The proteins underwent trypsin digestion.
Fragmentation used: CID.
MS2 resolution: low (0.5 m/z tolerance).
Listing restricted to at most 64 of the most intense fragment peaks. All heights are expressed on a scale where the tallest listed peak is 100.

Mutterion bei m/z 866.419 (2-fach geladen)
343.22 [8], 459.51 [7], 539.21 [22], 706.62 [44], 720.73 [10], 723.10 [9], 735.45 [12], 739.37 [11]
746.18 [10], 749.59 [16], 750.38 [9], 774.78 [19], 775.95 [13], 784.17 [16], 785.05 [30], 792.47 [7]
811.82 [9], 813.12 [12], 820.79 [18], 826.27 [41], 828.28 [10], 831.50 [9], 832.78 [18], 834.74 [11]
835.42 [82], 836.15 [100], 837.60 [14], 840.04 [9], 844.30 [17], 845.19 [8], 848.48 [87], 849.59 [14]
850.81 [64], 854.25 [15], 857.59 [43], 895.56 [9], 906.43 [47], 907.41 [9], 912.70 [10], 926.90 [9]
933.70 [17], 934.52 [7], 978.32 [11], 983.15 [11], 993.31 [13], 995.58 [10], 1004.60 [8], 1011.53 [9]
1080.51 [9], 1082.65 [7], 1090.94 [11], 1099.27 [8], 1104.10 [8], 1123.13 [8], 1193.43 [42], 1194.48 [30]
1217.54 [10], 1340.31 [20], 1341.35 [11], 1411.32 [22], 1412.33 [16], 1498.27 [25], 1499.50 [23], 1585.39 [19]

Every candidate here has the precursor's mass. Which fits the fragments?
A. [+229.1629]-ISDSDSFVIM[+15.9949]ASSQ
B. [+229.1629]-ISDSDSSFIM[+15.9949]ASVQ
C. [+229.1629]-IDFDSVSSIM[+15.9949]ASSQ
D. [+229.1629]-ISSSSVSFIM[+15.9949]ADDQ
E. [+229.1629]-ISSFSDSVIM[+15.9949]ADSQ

C
Count the b and y ions that match: 9 for A, 4 for B, 13 for C, 2 for D and 3 for E.

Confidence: 99%
Annotated peaks:
b1: 343.22
y5: 539.21
y8: 826.27
precursor-H2O 2+: 857.59
b6: 906.43
b6 isotope: 907.41
b7: 993.31
b9: 1193.43
b9 isotope: 1194.48
b10: 1340.31
b10 isotope: 1341.35
b11: 1411.32
b11 isotope: 1412.33
b13: 1585.39